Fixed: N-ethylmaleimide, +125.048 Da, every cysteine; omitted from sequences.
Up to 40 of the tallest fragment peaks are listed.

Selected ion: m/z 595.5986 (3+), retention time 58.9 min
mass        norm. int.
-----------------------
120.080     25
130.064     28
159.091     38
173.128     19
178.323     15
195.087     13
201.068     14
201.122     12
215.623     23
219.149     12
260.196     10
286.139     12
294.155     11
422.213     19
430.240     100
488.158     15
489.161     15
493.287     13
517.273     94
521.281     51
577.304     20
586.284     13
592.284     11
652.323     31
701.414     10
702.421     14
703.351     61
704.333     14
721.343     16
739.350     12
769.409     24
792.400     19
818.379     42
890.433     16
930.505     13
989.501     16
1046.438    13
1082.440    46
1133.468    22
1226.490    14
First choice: GHVGAVMSCDWSPTGR
Reliability: 99%
Competing matches: none
Chemical formula: C75H113N23O24S2
Monoisotopic mass: 1783.7770 Da
Explained intensity: 64%
Backbone bonds with an ion: 10 of 15
Observed mass: 1783.774 Da
Residues whose order the peaks leave open: G1-H2, G4-A5, P13-R16
What each peak is:
159.091 → imm W
195.087 → b2
215.623 → y4^2
286.139 → int. SPT
294.155 → b3
422.213 → b5
430.240 → y4
493.287 → a6
517.273 → y5
521.281 → b6
652.323 → b7
703.351 → y6
721.343 → b8-H2O
739.350 → b8
818.379 → y7
1046.438 → y8
1082.440 → b10
1133.468 → y9

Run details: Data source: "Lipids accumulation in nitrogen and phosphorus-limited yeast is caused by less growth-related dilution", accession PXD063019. Species listed for the study: Yarrowia lipolytica and Rhodotorula toruloides. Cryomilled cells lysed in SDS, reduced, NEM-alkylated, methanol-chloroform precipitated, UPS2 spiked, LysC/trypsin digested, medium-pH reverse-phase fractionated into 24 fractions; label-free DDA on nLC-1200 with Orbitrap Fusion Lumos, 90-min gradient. Enzyme used for proteolysis: trypsin. The peptide ions were fragmented by HCD.